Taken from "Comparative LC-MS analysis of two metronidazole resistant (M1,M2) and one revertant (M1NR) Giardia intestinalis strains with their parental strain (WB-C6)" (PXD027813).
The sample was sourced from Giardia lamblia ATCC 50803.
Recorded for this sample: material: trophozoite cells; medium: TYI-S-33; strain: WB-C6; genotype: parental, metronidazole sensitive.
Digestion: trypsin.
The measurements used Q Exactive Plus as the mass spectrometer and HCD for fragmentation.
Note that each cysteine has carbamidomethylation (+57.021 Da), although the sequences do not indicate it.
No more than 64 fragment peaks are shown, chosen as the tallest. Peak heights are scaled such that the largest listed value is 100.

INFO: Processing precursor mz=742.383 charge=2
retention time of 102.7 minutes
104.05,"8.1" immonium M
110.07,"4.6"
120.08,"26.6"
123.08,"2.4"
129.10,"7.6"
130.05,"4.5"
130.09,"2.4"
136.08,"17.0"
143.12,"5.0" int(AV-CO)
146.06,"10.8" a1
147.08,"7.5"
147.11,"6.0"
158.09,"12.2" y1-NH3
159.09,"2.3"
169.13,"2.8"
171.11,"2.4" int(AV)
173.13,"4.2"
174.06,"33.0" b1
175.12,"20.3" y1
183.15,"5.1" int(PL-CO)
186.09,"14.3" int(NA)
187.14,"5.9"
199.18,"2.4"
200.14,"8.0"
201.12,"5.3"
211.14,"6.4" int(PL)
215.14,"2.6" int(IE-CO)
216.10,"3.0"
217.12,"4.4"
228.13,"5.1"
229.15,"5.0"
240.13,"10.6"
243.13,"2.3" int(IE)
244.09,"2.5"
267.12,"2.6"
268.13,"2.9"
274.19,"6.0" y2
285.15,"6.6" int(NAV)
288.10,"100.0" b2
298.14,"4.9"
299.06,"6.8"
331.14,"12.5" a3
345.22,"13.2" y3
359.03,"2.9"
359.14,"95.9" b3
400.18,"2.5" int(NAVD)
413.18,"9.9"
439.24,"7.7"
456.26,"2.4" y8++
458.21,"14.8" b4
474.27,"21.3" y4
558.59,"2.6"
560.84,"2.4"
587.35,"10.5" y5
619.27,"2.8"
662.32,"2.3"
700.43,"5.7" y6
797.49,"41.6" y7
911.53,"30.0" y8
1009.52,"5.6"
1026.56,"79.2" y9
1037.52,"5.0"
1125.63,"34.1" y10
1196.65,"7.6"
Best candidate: [Acetyl]-MNAVDNPLIEAVR
Conf.: 99%
Runners-up: none close
Molecular formula: C63H106N18O21S
Calculated monoisotopic mass: 1482.7501 Da
Matched intensity: 74%
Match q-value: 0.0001
Protein's organism: Giardia intestinalis